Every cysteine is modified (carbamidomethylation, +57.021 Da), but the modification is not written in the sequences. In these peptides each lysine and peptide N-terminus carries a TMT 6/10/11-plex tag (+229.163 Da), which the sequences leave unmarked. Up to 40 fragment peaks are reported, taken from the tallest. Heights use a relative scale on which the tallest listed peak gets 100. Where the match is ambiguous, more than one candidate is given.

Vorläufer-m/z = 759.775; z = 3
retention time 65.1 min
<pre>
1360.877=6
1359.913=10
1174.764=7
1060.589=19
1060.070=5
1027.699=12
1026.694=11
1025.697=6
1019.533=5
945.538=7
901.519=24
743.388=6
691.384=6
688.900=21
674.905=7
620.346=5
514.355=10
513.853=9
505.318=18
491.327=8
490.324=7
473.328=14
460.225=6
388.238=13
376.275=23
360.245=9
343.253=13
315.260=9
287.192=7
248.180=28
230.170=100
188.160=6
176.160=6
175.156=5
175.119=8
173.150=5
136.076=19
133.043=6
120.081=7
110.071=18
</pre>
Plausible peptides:
- GTPSGNLYKPLADEK (0.99)
PTMs: only the fixed ones | Formula: C94[13C]12H172N21[15N]3O30 | Calculated monoisotopic mass: 2276.2985 Da | Explained intensity: 51% | Bonds covered: 9 of 14 | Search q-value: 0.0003 | Precursor neutral mass: 2276.303 Da
Labelled peaks:
imm(Y): 136.076
intact tag: 230.170
b1: 287.192
a2: 360.245
y1: 376.275
b2: 388.238
y2: 505.318
y3: 620.346
b9++: 688.900
y4: 691.384
b6: 743.388
y6: 901.519
y13++: 945.538
b8: 1019.533

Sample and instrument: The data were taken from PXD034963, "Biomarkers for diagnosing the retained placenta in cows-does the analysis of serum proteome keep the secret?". This one is from Bos taurus. Conditions of this sample: material: serum; time: 12-24 h after calving; mixed groups: retained placenta and physiologic puerperium samples plus pooled internal standard. Peptides were produced with trypsin as the protease. The instrument in this experiment was Q Exactive.